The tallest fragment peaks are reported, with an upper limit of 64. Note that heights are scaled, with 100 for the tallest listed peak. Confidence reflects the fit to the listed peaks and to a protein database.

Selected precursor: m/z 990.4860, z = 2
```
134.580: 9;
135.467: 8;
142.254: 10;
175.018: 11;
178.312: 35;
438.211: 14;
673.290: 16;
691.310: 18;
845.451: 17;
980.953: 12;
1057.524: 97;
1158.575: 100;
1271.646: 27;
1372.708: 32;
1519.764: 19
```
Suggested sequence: SSAGGTFTITPDTTNPSLGR, probable, 90%
Molecular formula: C83H134N24O32
Explained intensity: 73%
Cleavages seen: 6 of 19
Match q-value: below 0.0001
Identified fragments: 845.451: y8, 1057.524: y10, 1158.575: y11, 1271.646: y12, 1372.708: y13, 1519.764: y14, 691.310: b8-H2O

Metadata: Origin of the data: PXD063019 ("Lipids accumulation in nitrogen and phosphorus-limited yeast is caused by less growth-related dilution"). Species listed for the study: Yarrowia lipolytica and Rhodotorula toruloides. Recorded for this sample: strain: IFO0880; material: cells; method: label-free data-dependent acquisition, Orbitrap Fusion Lumos. Proteins were cut into peptides with trypsin. Acquired with HCD fragmentation.